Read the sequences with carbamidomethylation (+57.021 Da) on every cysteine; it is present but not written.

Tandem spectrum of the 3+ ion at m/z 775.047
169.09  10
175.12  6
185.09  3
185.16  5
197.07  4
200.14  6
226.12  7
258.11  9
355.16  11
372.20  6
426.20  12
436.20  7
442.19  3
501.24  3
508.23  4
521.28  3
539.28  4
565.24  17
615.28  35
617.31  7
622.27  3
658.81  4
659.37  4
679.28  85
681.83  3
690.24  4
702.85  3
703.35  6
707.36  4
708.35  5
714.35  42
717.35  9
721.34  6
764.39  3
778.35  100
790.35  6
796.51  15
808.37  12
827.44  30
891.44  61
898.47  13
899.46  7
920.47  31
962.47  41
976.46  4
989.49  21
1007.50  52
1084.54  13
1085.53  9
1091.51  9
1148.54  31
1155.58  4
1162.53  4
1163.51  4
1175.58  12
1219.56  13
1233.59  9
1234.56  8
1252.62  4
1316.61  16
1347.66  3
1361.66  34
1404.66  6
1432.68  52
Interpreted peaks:
* 175.12 = y1 +R
* 436.20 = y3 +M[Oxidation]N
* 565.24 = y4 +E
* 679.28 = y5 +N
* 778.35 = y6 +V
* 891.44 = y7 +L
* 962.47 = y8 +A
* 1091.51 = y9 +E
* 1148.54 = y10 +G
* 1219.56 = y11 +A
* 1316.61 = y12 +P
* 658.81 = y12 2+
* 200.14 = b2 +KA
* 521.28 = b5 +PSH
* 707.36 = b6 +W
* 764.39 = b7 +G
* 920.47 = b9 +GV
* 1007.50 = b10 +S
* 1175.58 = b12 +PA
* 1361.66 = b14 +GE
* 1432.68 = b15 +A
* 372.20 = y3-CH4SO
* 501.24 = y4-CH4SO
* 615.28 = y5-CH4SO
* 714.35 = y6-CH4SO
* 827.44 = y7-CH4SO
* 898.47 = y8-CH4SO
* 1252.62 = y12-CH4SO
* 989.49 = b10-H2O
* 185.09 = internal PS
* 226.12 = internal PAG
* 258.11 = internal AGE
* 355.16 = internal PAGE
* 426.20 = internal PAGEA
* 508.23 = internal PSHW
* 539.28 = internal PAGEAL
* 622.27 = internal PSHWGG
Peptide: KAPSHWGGVSPAGEALVNEM[Oxidation]NR
Estimated probability: 0.99
Chemical formula: C99H155N31O32S
Matched intensity: 82%
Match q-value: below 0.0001
Source protein: Dipeptidase (SMACR_06589, A0A8S8ZTT7)
Location: 284-305
Taxon: Sordaria macrospora
Order taken from the database: K1-A2, P3-H5, G8-V9, M20-N21

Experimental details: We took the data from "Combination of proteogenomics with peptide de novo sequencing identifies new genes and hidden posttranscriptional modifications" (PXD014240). Sample source (organism): Sordaria macrospora. Experimental condition: strain: R19027 (wild type); genotype: wild type; genome: PRJNA391581; material: mycelium; time: 7 days; medium: BMM liquid medium; method: trypsin digestion, pH 8. Peptides were produced with trypsin as the protease.